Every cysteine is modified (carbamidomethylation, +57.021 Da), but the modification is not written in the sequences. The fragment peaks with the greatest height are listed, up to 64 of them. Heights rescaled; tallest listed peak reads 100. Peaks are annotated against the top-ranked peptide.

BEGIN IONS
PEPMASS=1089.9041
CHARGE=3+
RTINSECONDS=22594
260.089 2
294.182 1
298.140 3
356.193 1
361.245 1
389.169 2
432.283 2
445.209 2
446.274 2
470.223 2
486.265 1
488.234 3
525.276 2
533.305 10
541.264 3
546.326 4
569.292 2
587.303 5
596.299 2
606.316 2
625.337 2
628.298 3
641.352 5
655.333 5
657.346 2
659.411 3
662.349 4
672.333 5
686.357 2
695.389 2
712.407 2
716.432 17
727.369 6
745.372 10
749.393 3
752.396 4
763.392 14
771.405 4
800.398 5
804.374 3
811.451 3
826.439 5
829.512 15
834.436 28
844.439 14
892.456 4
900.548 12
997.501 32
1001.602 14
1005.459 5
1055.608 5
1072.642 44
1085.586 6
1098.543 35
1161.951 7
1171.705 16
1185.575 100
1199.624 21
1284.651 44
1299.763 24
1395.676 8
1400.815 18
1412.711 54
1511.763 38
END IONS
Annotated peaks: 298.14 = int. PEA; 356.19 = int. LQN; 389.17 = b_4; 445.21 = int. PEAF; 446.27 = y_4; 470.22 = b_5-H2O; 488.23 = b_5; 533.31 = y_5; 541.26 = y_10-NH3++; 569.29 = b_6-H2O; 587.30 = b_6; 662.35 = y_6; 727.37 = b_8-H2O; 745.37 = b_8; 763.39 = y_7; 826.44 = b_9-H2O; 834.44 = y_8; 844.44 = b_9; 997.50 = y_9; 1085.59 = b_11; 1098.54 = y_10; 1185.58 = y_11; 1199.62 = b_12; 1284.65 = y_12; 1395.68 = y_13-NH3; 1412.71 = y_13; 1511.76 = y_14
Candidates, best first: {"TTGEVVSAVLQNPEAFLVQVSTYATESGTLR": "99%"}
Mods: none
Chemical formula: C143H231N37O50
Mass error: +7.2 ppm
Explained intensity: 65%
Backbone bonds with an ion: 18 of 30
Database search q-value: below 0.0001
Protein's organism: Toxoplasma gondii

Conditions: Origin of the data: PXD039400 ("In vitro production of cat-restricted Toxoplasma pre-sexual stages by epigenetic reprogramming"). The study covers Homo sapiens and Toxoplasma gondii RH. Enzymatic digestion was performed using trypsin. Data were collected on Q Exactive HF.